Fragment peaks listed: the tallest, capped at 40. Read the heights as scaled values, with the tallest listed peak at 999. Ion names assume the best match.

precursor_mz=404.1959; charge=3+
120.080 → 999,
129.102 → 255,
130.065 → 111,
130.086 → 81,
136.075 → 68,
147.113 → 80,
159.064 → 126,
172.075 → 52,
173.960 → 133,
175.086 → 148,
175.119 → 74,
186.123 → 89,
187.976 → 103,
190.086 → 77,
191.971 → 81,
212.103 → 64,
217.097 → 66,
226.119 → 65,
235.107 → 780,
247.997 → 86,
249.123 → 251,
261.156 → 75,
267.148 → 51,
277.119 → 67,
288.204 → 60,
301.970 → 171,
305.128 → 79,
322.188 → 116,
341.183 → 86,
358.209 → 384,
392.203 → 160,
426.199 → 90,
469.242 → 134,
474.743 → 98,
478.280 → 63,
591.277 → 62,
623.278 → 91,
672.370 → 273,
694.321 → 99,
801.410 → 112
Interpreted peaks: y1 +K = 147.113, y2 +N = 261.156, y3 +P = 358.209, y6 +GKE = 672.370, y7 +E = 801.410, y8(2+) +F = 474.743, y1-H2O = 129.102, y1-NH3 = 130.086, y3-NH3 = 341.183, y4-H2O = 469.242, y7-H2O(2+) = 392.203, a2 = 235.107, int(GK) = 186.123, int(PN) = 212.103, int(FE-CO) = 249.123, int(FE) = 277.119, immonium F = 120.080
Proposed peptide: DFFEGKEPNK
Estimated probability: 99%
Mods: none
Chemical formula: C55H79N13O18
Backbone bonds with an ion: 6 of 9
Measured neutral mass: 1209.566 Da
Residues whose order the peaks leave open: D1-F2, G5-E7

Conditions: Sample origin: Arabidopsis thaliana. The sample: material: leaf; extract: anti-GFP immunoprecipitate, on-bead tryptic digest. Digestion protease: trypsin. Acquired on LTQ Orbitrap.